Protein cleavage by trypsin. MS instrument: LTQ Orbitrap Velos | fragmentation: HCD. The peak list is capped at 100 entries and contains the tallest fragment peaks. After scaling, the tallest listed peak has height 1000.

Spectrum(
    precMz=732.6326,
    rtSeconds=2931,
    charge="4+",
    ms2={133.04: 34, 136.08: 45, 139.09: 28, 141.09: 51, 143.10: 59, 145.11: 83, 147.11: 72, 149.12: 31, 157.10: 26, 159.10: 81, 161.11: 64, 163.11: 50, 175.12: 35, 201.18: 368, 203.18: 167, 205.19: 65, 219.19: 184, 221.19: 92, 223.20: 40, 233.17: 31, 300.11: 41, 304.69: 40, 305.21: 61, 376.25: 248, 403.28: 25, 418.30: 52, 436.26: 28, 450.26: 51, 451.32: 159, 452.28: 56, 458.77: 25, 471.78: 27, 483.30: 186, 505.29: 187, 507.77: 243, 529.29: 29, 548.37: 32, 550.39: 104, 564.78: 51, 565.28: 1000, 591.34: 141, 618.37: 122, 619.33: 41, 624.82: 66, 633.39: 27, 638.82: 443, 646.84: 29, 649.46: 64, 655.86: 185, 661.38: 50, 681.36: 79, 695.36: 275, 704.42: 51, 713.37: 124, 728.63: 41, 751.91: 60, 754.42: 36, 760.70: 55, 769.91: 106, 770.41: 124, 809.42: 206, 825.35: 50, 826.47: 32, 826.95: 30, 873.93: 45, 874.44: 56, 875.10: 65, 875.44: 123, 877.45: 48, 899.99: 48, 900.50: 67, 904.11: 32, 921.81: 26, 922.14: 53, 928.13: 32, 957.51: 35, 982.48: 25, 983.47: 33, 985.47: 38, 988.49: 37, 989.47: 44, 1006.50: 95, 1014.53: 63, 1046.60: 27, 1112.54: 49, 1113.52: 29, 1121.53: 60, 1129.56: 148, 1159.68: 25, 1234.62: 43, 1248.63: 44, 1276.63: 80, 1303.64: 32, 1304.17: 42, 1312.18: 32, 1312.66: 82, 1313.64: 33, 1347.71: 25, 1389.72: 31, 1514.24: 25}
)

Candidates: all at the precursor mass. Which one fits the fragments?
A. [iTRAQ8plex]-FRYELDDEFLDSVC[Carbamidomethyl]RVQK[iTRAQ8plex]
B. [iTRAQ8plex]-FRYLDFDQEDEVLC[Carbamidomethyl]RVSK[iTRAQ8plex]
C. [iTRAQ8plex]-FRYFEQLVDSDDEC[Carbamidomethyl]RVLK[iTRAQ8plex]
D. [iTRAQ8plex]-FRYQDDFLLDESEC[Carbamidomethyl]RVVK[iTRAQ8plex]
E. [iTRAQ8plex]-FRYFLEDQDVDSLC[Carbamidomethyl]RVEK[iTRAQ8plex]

[iTRAQ8plex]-FRYQDDFLLDESEC[Carbamidomethyl]RVVK[iTRAQ8plex], option D.

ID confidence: 0.99
Peak identities: y1 +K[iTRAQ8plex] (451.32) | y2 +V (550.39) | y3 +V (649.46) | y4(2+) +R (403.28) | y5(2+) +C[Carbamidomethyl] (483.30) | y7(2+) +SE (591.34) | y8(2+) +E (655.86) | y9(2+) +D (713.37) | y10(2+) +L (769.91) | y12(2+) +FL (899.99) | y13(2+) +D (957.51) | b1 +[iTRAQ8plex]-F (452.28) | b2(2+) +R (304.69) | b4(2+) +YQ (450.26) | b5 +D (1014.53) | b5(2+) (507.77) | b6 +D (1129.56) | b6(2+) (565.28) | b7 +F (1276.63) | b7(2+) (638.82) | b8 +L (1389.72) | b8(2+) (695.36) | b9(2+) +L (751.91) | b10(2+) +D (809.42) | b11(2+) +E (873.93) | y8-H2O(2+) (646.84) | y14-NH3(2+) (1006.50) | b3-NH3 (754.42) | b6-NH3 (1112.54) | a7 (1248.63) | immonium C(cam) (133.04) | immonium Y (136.08) | whole tag (305.21) | y10(2+) M+1 (770.41) | b11(2+) M+1 (874.44) | y12(2+) M+1 (900.50)